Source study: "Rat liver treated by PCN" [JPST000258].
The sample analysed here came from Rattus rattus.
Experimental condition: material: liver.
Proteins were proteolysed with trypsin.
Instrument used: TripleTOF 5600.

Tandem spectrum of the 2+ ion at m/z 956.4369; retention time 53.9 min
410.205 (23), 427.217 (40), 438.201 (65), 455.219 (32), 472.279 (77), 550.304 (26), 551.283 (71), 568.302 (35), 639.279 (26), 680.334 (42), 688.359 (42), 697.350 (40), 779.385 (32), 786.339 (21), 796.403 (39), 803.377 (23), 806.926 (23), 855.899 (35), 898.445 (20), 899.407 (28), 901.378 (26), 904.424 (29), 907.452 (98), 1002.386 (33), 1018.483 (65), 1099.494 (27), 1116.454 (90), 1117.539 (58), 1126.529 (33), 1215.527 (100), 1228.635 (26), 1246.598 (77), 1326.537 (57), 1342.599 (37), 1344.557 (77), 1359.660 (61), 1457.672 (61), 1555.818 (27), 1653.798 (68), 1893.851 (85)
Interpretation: NSGPVLEVNTDFS[Phospho]PEVK
Estimated confidence: 0.99
Monoisotopic mass: 1910.8663 Da
Error: -3.7 ppm
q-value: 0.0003
Measured neutral mass: 1910.859 Da
Order taken from the database: P4-V5, N9-T10, P14-K17
Fragment ions: {"1215.53": "y10", "907.45": "prec-H3PO4++", "1116.45": "y9", "472.28": "y4", "1344.56": "y11", "1246.60": "y11-H3PO4", "551.28": "b6-NH3", "1653.80": "y14", "438.20": "b5-NH3", "1018.48": "y9-H3PO4", "1457.67": "y12", "1359.66": "y12-H3PO4", "1117.54": "y10-H3PO4", "1326.54": "y11-H2O", "680.33": "b7-NH3", "688.36": "y6-H3PO4", "697.35": "b7", "568.30": "b6", "855.90": "y15++", "1126.53": "b11", "779.39": "b8-NH3", "455.22": "b5", "904.42": "y8-H3PO4", "899.41": "y16++", "1555.82": "y14-H3PO4", "550.30": "b6-H2O", "639.28": "y5", "901.38": "y7", "806.93": "y15-H3PO4++", "786.34": "y6"}